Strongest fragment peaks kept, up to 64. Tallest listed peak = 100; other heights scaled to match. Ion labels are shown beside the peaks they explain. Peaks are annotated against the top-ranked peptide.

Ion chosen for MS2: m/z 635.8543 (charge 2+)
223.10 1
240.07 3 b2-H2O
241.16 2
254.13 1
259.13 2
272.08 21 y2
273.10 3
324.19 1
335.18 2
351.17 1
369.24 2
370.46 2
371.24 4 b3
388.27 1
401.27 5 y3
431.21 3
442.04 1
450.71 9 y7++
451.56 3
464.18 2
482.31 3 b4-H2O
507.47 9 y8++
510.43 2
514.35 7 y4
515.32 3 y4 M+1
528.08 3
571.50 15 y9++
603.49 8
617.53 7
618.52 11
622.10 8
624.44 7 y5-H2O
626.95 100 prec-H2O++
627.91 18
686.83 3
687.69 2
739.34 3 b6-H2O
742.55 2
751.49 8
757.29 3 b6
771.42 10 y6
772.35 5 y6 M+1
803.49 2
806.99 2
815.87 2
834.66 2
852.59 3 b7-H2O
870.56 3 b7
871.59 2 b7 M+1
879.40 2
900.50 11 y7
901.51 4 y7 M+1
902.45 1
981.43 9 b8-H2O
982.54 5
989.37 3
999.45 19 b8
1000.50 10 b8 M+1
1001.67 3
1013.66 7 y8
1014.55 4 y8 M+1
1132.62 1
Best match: EKLEEKIEPR
Certainty: very strong
PTMs: none | Formula: C55H95N15O19 | Precursor mass error: +0.9 ppm | Explained intensity: 70% | Cleavages seen: 7 of 9 | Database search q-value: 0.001 | Precursor neutral mass: 1269.694 Da | Stretches of unproven order: E5-K6, P9-R10

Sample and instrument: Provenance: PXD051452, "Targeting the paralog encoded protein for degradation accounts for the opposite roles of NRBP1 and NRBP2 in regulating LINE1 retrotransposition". The sample analysed here came from Homo sapiens. Recorded for this sample: strain: MCF-7; material: cells; extract: immunoprecipitate, in-gel trypsin digest. Cleavage enzyme: trypsin. Expect fragment mass errors of up to 0.5 m/z.